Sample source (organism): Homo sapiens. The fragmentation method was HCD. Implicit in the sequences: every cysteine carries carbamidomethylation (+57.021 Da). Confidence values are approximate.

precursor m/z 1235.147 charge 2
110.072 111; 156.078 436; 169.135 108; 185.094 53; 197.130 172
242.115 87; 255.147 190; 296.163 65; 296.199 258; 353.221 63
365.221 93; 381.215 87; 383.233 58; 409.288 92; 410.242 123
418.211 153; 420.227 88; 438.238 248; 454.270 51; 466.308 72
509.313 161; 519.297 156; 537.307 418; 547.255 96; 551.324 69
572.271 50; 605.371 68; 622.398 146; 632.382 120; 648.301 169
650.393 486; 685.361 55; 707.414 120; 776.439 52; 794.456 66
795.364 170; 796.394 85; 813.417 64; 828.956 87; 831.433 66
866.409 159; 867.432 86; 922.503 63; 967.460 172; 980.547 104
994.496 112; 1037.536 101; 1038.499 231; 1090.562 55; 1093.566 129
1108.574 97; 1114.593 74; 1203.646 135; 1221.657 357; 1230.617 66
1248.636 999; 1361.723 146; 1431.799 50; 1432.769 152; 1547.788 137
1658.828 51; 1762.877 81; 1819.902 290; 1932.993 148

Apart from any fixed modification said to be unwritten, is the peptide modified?
None.

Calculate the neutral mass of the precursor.
2468.279 Da, from (m/z − 1.00728) × 2.

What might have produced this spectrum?
1. GPSPVVLGSQDALPIATAFTEYVH (0.99)

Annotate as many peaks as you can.
110.072,Imm-H
156.078,y1
169.135,internal PV-CO
185.094,internal PS
197.130,internal PV
242.115,b3
255.147,y2
296.199,internal PVV
381.215,internal PSPV
383.233,internal SPVV
410.242,a5
418.211,y3
420.227,b5-H2O
438.238,b5
454.270,internal PIATA
466.308,internal PVVLG
509.313,a6
519.297,b6-H2O
537.307,b6
547.255,y4
622.398,a7
632.382,b7-H2O
648.301,y5
650.393,b7
707.414,b8
776.439,b9-H2O
866.409,y7
922.503,b10
967.460,y8
1037.536,b11
1038.499,y9
1090.562,b12-H2O
1108.574,b12
1114.593,y21++
1203.646,b13-H2O
1221.657,b13
1230.617,y11-H2O
1248.636,y11
1361.723,y12
1431.799,b15
1432.769,y13
1547.788,y14
1658.828,y15-NH3
1762.877,y16
1819.902,y17
1932.993,y18